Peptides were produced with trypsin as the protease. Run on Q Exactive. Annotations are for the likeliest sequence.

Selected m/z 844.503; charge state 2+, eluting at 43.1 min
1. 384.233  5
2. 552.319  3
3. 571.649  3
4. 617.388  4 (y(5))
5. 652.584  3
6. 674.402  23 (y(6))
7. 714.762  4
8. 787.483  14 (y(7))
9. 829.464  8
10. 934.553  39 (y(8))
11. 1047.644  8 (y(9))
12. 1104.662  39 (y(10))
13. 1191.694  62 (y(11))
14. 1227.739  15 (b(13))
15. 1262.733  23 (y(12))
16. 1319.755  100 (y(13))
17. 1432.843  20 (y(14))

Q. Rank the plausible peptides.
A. ALALGASGIFIGRPVVF
Posterior probability: 0.99
Not ruled out: -

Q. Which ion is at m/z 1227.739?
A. The peak at m/z 1227.739 is the ion b(13), which here means the first 13 residues (ALALGASGIFIGR), charge 1+.

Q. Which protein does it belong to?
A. Glycolate oxidase 1 (GLO1, Q9LRR9), residues 297 to 313; it is shared, with other genes numbering 7.

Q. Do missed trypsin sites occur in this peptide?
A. It has none.

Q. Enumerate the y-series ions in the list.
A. y5, y6, y7, y8, y9, y10, y11, y12, y13 and y14.